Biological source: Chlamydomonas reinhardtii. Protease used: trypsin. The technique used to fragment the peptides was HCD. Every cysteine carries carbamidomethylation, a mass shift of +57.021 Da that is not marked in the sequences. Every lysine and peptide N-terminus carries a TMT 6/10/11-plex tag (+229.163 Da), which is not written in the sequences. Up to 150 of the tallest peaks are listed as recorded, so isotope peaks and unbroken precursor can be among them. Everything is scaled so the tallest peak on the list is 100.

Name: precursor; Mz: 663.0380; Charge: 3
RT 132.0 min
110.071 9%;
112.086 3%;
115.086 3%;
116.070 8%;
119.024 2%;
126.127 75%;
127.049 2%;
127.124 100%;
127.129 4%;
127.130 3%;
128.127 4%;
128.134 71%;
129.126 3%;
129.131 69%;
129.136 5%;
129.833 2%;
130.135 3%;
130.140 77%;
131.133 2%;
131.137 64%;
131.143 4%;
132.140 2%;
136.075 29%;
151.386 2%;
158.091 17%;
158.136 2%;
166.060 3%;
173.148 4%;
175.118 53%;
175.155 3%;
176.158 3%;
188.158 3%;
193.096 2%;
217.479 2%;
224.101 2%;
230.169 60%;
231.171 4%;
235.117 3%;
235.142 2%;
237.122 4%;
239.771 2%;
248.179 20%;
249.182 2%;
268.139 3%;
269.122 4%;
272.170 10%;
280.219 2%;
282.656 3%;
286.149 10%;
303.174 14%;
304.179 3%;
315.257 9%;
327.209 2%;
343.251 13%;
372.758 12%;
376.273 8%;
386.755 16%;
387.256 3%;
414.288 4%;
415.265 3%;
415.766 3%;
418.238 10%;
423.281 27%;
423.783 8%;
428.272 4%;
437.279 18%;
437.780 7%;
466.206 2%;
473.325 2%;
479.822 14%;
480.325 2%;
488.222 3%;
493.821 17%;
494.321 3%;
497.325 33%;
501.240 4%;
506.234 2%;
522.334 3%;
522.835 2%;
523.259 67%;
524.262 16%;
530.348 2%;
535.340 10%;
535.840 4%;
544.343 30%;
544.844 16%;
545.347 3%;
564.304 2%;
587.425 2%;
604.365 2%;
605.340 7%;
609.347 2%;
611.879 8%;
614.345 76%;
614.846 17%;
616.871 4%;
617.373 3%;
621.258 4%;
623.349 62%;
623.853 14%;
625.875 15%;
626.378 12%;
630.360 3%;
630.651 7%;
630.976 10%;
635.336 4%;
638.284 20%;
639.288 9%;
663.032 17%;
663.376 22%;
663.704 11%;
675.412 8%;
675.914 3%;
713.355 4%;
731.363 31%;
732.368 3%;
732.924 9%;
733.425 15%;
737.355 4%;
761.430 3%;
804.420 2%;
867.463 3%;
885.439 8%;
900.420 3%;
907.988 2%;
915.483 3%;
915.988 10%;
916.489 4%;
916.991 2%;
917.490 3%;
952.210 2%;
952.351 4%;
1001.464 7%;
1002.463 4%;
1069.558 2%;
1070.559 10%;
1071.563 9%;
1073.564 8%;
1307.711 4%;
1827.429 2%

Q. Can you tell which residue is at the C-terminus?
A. Arginine, symbol R.

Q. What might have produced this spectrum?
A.
1) KGQTLTYVN(deam)GYQR, 99%

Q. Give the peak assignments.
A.
imm R-NH3 112.086
reporter ion 126.127
reporter ion 127.124
reporter ion 127.129
reporter ion 127.130
reporter ion 128.127
reporter ion 128.134
reporter ion 129.126
reporter ion 129.131
reporter ion 129.136
reporter ion 130.135
reporter ion 130.140
reporter ion 131.133
reporter ion 131.137
reporter ion 131.143
reporter ion iso1 132.140
imm Y 136.075
y1-NH3 158.091
y1 175.118
intact tag 230.169
intact tag iso1 231.171
y2-NH3 286.149
y2 303.174
y2 iso1 304.179
b3 2+ 386.755
b3 2+ iso1 387.256
b4-H2O 2+ 428.272
b4 2+ 437.279
b4 2+ iso1 437.780
b5 2+ 493.821
b5 2+ iso1 494.321
y8 2+ 501.240
y4-NH3 506.234
y4 523.259
y4 iso1 524.262
b6-H2O 2+ 535.340
b6-H2O 2+ iso1 535.840
b6 2+ 544.343
b6 2+ iso1 544.844
b6 2+ iso2 545.347
b1 587.425
b7-H2O 2+ 616.871
b7-H2O 2+ iso1 617.373
y5-NH3 621.258
b7 2+ 625.875
b7 2+ iso1 626.378
y5 638.284
y5 iso1 639.288
precursor 3+ 663.032
b8 2+ 675.412
b8 2+ iso1 675.914
b9 2+ 732.924
b9 2+ iso1 733.425
y6 737.355
b10 2+ 761.430
y7 900.420
y8 1001.464
y8 iso1 1002.463

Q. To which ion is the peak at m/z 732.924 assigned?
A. At m/z 732.924 the ion is b9 2+, which denotes the first 9 residues (KGQTLTYVN), charge 2+.

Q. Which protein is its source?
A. RIB72 protein (CHLRE_02g091700v5, Q8LKK4), residues 29 to 41.

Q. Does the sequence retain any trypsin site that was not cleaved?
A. 1 missed: after K1.

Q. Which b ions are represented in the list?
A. b1, b3, b4, b5, b6, b7, b8, b9 and b10.